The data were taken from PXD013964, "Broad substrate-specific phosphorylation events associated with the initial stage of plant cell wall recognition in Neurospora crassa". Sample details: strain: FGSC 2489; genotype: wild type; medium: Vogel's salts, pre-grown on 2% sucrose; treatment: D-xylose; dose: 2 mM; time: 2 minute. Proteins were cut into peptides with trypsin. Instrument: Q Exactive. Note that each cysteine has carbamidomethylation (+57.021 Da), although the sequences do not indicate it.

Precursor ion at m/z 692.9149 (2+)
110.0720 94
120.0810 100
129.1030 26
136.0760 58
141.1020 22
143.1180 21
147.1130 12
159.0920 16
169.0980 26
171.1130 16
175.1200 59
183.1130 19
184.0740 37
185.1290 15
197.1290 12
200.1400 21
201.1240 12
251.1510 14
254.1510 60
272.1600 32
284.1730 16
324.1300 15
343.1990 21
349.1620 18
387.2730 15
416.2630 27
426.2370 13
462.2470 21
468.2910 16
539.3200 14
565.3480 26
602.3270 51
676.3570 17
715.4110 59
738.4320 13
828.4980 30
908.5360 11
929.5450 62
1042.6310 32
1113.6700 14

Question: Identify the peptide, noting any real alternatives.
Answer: ASLALTILGEAGLR [99%]

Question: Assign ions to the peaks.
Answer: 175.1200 [y1], 416.2630 [y4], 602.3270 [y6], 715.4110 [y7], 828.4980 [y8], 929.5450 [y9], 1042.6310 [y10], 1113.6700 [y11], 272.1600 [b3], 343.1990 [b4], 254.1510 [b3-18], 539.3200 [b6-18]

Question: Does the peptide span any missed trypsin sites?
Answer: No missed cleavages.

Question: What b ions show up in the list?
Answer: b3 and b4.